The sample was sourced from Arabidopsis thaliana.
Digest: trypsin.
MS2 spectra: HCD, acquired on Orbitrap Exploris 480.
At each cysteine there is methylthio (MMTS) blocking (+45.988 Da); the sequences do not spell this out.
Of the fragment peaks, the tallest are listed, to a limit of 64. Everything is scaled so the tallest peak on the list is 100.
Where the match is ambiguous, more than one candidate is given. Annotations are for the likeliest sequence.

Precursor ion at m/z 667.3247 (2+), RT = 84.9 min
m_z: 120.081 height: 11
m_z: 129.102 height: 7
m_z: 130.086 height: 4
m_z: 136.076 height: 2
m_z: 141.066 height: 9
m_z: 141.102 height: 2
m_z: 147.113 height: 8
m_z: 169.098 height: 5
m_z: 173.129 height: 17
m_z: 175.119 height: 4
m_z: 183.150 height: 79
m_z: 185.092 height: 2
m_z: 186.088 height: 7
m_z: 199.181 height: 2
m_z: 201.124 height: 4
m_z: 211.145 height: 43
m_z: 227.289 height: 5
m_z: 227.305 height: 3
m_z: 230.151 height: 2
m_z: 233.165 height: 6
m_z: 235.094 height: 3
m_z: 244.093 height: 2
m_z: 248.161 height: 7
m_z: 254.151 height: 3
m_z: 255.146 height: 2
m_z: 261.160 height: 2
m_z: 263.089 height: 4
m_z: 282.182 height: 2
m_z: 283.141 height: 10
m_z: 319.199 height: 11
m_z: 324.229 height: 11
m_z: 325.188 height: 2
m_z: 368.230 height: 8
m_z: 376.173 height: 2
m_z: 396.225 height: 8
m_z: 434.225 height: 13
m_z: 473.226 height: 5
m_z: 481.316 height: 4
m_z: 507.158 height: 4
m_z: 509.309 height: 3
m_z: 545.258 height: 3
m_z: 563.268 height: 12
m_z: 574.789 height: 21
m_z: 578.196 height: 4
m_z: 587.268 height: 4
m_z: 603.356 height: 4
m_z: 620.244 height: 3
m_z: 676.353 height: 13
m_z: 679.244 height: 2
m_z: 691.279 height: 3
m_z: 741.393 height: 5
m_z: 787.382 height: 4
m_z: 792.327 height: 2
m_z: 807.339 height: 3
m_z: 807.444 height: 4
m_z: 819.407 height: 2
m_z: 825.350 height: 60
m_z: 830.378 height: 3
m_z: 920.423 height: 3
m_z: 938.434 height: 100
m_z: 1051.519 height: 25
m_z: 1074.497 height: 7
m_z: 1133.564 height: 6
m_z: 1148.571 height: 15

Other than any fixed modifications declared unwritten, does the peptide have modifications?
No, nothing to report.

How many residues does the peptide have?
Residue count: 13.

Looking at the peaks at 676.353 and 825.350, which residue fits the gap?
The residue matching the gap of 148.997 is cysteine (C) with methylthio (MMTS) blocking, residue mass 148.997.

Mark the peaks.
147.11 → y1 +K
248.16 → y2 +T
319.20 → y3 +A
434.23 → y4 +D
563.27 → y5 +E
676.35 → y6 +I
825.35 → y7 +C
938.43 → y8 +L
1051.52 → y9 +I
1148.57 → y10 +P
574.79 → y10^2
186.09 → b3 +GGA
283.14 → b4 +P
396.23 → b5 +I
509.31 → b6 +L
129.10 → y1-H2O
130.09 → y1-NH3
230.15 → y2-H2O
545.26 → y5-H2O
807.34 → y7-H2O
920.42 → y8-H2O
255.15 → a4
368.23 → a5
481.32 → a6
141.10 → int AP-CO
169.10 → int AP
183.15 → int PI-CO
211.15 → int PI
235.09 → int LC-CO
263.09 → int LC
282.18 → int API
324.23 → int PIL
376.17 → int ILC
473.23 → int PILC
507.16 → int CIED

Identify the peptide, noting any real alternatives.
GGAPILCIEDATK [90%]

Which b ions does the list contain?
b3, b4, b5 and b6.

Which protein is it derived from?
Cysteine protease ATG4a (ATG4A, Q8S929), residues 281 to 293 (other genes whose proteins hold it: 2).

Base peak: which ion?
m/z 938.434 is identified as y8, representing the last 8 residues (LCIEDATK), charge 1+.